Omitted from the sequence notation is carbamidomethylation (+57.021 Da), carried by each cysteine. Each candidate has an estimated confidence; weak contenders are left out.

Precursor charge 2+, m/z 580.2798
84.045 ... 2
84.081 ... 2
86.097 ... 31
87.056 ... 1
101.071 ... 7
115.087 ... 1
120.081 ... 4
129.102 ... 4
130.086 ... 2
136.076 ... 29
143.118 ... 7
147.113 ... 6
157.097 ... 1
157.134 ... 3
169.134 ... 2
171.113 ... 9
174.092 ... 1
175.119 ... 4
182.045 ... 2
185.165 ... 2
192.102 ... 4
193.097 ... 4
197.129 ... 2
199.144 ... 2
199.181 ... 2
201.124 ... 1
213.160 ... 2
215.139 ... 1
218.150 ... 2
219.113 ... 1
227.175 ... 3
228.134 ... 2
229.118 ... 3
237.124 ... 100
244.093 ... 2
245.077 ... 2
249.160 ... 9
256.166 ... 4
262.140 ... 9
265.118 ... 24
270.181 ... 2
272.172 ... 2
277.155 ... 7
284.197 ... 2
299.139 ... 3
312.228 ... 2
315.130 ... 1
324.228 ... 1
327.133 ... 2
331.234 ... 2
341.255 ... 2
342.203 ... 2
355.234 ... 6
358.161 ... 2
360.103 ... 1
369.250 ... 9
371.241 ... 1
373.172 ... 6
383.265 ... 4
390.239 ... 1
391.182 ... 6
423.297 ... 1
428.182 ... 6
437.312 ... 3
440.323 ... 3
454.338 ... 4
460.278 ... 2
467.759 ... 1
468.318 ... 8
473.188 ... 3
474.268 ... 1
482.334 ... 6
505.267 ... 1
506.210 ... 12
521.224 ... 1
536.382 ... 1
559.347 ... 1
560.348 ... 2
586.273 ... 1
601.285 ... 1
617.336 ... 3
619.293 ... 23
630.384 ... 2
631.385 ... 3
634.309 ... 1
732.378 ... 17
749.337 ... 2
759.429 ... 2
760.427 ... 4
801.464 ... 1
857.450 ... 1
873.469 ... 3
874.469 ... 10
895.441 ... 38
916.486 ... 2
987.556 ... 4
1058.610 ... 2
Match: TYYILDEDK
Est. probability: 99%
Bonds covered: 7 of 8
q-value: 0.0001
Protein's organism: Synechocystis sp.
Interpreted peaks: 237.124 [a2]; 895.441 [y7]; 86.097 [immonium L/I]; 136.076 [immonium Y]; 265.118 [b2]; 619.293 [y5]; 732.378 [y6]; 506.210 [y4]; 249.160 [int(YI-CO)]; 262.140 [y2]; 277.155 [int(YI)]; 373.172 [y3-H2O]; 391.182 [y3]; 428.182 [b3]; 147.113 [y1]; 129.102 [y1-H2O]; 473.188 [int(LDED)]; 227.175 [int(IL)]; 229.118 [int(LD)]; 299.139 [int(YY-CO)]; 84.045 [immonium E-H2O]; 358.161 [int(LDE)]; 199.181 [int(IL-CO)]; 84.081 [immonium K-NH3]; 130.086 [y1-NH3]; 327.133 [int(YY)]; 342.203 [int(ILD)]; 245.077 [int(DE)]; 505.267 [int(YILD)]; 201.124 [int(LD-CO)]; 360.103 [int(DED)]; 601.285 [y5-H2O]; 390.239 [int(YIL)]
Further peaks fit a co-eluting peptide: VAINEAVELAK (2+), giving 171.113 [b2]; 218.150 [y2]; 284.197 [b3]; 331.234 [y3]; 460.278 [y4]; 559.347 [y5]; 630.384 [y6]; 759.429 [y7]; 873.469 [y8]

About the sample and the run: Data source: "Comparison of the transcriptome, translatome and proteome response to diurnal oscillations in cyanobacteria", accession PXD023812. Organism of origin: Synechocystis sp. PCC 6803 substr. GT-I. The sample: strain: PCC 6803 substrain GT-I; material: cells; medium: BG-11; setting: turbidostat photobioreactor, artificial day-night light regime, 7% CO2. The proteins had been digested by trypsin. Tandem mass spectra were obtained on Q Exactive HF by means of HCD fragmentation.